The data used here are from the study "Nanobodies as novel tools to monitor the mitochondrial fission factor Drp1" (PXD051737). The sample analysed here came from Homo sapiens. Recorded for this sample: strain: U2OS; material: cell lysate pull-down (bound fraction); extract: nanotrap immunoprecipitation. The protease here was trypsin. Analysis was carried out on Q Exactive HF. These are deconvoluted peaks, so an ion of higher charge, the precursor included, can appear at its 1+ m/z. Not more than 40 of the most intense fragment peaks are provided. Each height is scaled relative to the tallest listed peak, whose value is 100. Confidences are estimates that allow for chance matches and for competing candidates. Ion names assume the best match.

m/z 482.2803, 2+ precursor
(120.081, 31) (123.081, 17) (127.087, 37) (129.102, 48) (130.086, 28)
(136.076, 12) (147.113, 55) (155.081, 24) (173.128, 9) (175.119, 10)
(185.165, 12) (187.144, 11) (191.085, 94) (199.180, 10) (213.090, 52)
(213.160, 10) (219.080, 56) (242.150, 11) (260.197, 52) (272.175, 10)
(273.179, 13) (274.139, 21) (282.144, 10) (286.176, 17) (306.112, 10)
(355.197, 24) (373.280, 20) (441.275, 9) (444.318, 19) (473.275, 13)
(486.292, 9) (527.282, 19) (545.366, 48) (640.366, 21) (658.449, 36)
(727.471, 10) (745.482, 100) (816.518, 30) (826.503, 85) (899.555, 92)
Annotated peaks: 147.113 [y1]; 260.197 [y2]; 373.280 [y3]; 444.318 [y4]; 545.366 [y5]; 658.449 [y6]; 745.482 [y7]; 816.518 [y8]; 219.080 [b2]; 306.112 [b3]; 129.102 [y1-H2O]; 130.086 [y1-NH3]; 727.471 [y7-H2O]; 155.081 [b2-CH4SO]; 355.197 [b4-CH4SO]; 527.282 [b6-CH4SO]; 640.366 [b7-CH4SO]; 191.085 [a2]; 473.275 [p-H2O++]; 286.176 [int. LTA]
Peptide call: M[+15.9949]ASLTAILK
Confidence in the match: 0.99
Formula: C42H78N10O13S; Error: -1.0 ppm; Explained intensity: 61%; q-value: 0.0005; Neutral mass: 962.546 Da